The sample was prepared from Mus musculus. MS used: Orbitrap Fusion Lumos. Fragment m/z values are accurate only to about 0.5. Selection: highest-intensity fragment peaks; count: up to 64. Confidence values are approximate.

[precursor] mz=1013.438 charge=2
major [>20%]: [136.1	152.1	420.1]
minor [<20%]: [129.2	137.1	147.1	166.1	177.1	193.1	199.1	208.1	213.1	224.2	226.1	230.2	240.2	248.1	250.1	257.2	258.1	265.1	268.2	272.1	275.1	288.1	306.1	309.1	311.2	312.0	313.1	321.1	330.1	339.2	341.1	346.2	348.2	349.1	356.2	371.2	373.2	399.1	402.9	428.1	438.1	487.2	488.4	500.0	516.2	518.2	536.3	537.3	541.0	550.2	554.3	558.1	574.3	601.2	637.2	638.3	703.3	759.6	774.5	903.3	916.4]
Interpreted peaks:
y1+ +K	147.1
y2+ +Q	275.1
y4+ +PD	487.2
y5+ +S	574.3
y6+ +E	703.3
y7+ +A	774.5
y8+ +E	903.3
b2+ +S(ph)P	265.1
y1-H2O+	129.2
y2-H2O+	257.2
y2-NH3+	258.1
y3-NH3+	373.2
b3-H3PO4+	268.2
b3-H2O+	348.2
b4-H3PO4+	339.2
b6-H3PO4+	554.3
y4+ 13C	488.4
Best hit: S(ph)PTAQSPTSSVEAESPDQK (confidence 0.70); alternatively SPTAQS(ph)PTSSVEAESPDQK (confidence 0.15)
Same sequence; the site is what is uncertain.
Source protein: GRAM domain-containing protein 2B (Gramd2b, Q6PEM6)
Precursor neutral mass: 2024.861 Da